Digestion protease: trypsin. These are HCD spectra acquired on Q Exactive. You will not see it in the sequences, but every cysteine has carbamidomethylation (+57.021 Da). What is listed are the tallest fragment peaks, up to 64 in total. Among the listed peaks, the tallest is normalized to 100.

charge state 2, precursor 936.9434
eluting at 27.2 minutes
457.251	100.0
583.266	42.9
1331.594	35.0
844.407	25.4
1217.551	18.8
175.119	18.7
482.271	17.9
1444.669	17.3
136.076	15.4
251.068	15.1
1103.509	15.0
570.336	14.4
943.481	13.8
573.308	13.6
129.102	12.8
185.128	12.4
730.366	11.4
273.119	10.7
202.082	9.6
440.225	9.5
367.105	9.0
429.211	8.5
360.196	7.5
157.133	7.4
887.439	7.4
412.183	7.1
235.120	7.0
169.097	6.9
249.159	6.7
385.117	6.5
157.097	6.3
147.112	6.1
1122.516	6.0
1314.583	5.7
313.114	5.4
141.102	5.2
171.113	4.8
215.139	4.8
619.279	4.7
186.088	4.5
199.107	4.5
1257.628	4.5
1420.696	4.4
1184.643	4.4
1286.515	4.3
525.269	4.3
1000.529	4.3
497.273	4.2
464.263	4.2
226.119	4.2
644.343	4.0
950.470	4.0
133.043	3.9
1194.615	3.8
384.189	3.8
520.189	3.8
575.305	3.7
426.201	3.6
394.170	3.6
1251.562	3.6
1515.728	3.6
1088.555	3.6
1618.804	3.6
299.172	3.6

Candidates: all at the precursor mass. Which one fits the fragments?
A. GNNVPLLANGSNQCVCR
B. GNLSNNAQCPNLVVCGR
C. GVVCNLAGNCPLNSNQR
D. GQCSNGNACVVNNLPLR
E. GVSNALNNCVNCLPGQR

Answer: E
Matches (b and y ions) = 1 for A, 1 for B, 2 for C, 3 for D and 14 for E.

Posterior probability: 0.99
Assigned peaks:
m/z 129.102: a2
m/z 133.043: immonium C(cam)
m/z 157.097: b2
m/z 157.133: AL-CO internal
m/z 175.119: y1
m/z 185.128: AL internal
m/z 186.088: NA internal
m/z 202.082: SN internal
m/z 226.119: b3-H2O
m/z 273.119: SNA internal
m/z 299.172: NAL internal
m/z 360.196: y3
m/z 412.183: b5-NH3
m/z 429.211: b5
m/z 440.225: y4-NH3
m/z 457.251: y4
m/z 525.269: b6-NH3
m/z 570.336: y5
m/z 730.366: y6
m/z 844.407: y7
m/z 943.481: y8
m/z 1103.509: y9
m/z 1217.551: y10
m/z 1286.515: b12-NH3
m/z 1331.594: y11
m/z 1444.669: y12
m/z 1515.728: y13